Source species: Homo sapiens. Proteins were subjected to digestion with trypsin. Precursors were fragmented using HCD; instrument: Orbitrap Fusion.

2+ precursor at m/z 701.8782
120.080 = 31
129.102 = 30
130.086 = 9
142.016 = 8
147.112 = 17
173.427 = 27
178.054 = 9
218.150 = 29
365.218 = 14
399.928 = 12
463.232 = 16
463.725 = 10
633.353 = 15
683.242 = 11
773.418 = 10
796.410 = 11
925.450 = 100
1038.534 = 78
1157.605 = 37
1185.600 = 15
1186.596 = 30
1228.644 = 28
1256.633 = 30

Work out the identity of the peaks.
imm(F) (120.080) | y1-H2O+ (129.102) | y1-NH3+ (130.086) | y1+ (147.112) | y2+ (218.150) | y3+ (365.218) | b8++ (463.232) | b6+ (633.353) | b7+ (796.410) | b8+ (925.450) | b9+ (1038.534) | a10+ (1157.605) | b10+ (1185.600) | y11-H2O+ (1228.644) | b11+ (1256.633)

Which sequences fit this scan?
RPPPNAYELFAK
Estimated probability: 99%

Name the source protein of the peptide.
Protein arginine N-methyltransferase 5 (PRMT5, O14744), residues 291 to 302.

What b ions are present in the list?
b6, b7, b8, b9, b10 and b11.